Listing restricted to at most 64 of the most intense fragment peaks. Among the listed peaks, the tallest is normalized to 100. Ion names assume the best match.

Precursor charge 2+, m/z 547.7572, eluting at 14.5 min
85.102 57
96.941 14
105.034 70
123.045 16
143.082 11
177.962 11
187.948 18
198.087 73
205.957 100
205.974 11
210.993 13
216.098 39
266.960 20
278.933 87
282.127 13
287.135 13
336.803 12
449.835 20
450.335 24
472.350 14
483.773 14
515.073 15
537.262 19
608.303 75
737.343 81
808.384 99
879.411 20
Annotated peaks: y5+ (537.262) | y6+ (608.303) | y7+ (737.343) | y8+ (808.384) | y9+ (879.411) | b3+ (216.098) | b4+ (287.135) | b3-H2O+ (198.087) | internal-AA (143.082)
Candidate: GSAAAEASTSSR (0.90)
Chemical formula: C41H71N15O20
Backbone bonds with an ion: 5 of 11
Protein: DnaJ chaperone protein, putative (Tc00.1047053509053.130, Q4DG07)
Position in protein: 129-140

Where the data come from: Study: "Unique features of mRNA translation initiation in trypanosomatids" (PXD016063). Organisms in this study: Leishmania tarentolae and Trypanosoma cruzi strain CL Brener. The study determines the cryo-EM structure of the 43S pre-initiation complex from Trypanosoma cruzi and compares features with mammals. Mass spectrometry identified the protein composition of purified initiation complexes, including a kinetoplastid-specific DDX60-like helicase. Peptides were generated by digestion with trypsin. MS instrument: Q Exactive.